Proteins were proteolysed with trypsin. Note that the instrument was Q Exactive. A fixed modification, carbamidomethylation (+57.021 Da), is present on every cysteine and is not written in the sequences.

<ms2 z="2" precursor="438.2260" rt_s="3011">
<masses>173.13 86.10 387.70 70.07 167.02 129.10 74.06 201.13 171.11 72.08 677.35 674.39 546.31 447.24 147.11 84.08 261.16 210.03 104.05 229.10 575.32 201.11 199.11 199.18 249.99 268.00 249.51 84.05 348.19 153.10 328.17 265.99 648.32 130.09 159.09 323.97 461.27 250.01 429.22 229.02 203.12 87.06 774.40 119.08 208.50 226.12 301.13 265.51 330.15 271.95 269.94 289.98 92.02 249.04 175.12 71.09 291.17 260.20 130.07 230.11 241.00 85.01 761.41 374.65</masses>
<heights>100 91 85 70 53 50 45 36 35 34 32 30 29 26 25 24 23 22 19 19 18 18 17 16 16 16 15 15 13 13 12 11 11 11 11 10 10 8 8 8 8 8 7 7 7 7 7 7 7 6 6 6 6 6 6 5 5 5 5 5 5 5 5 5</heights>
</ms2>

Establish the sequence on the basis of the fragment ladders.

Since the precursor at m/z 438.2260 has charge 2+, its neutral mass is 874.437 Da.

y ladder, starting at 19.018 for water plus a proton, read from the C-terminus:
y1 147.11: +128.09 = K
y2 261.16: +114.05 = N
y3 447.24: +186.08 = W
y4 546.31: +99.07 = V
y5 677.35: +131.04 = M
y6 774.40: +97.05 = P
Mass difference, last y ion to MH+: 101.04 = T

The b ions, taken from the N-terminus, build up from a proton (1.007):
b2 199.11: +198.10 = a gap that may be P + T (this step gives no order)
b3 330.15: +131.04 = M
b4 429.22: +99.07 = V
Subtract the last b ion from the whole peptide (MH+, less water): 428.21 = residues left unassigned

This spectrum was matched to TPMVWNK, which has a computed mass of 874.437 Da.

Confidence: 0.99
Annotated peaks:
- y1, 147.11
- y2, 261.16
- y3, 447.24
- y4, 546.31
- y5, 677.35
- y6, 774.40
- y6++, 387.70
- b2, 199.11
- b3, 330.15
- b4, 429.22
- y1-H2O, 129.10
- y1-NH3, 130.09
- a1, 74.06
- a2, 171.11
- internal PMV, 328.17
- Imm-P, 70.07
- Imm-V, 72.08
- Imm-K-NH3, 84.08
- Imm-N, 87.06
- Imm-M, 104.05
- Imm-W, 159.09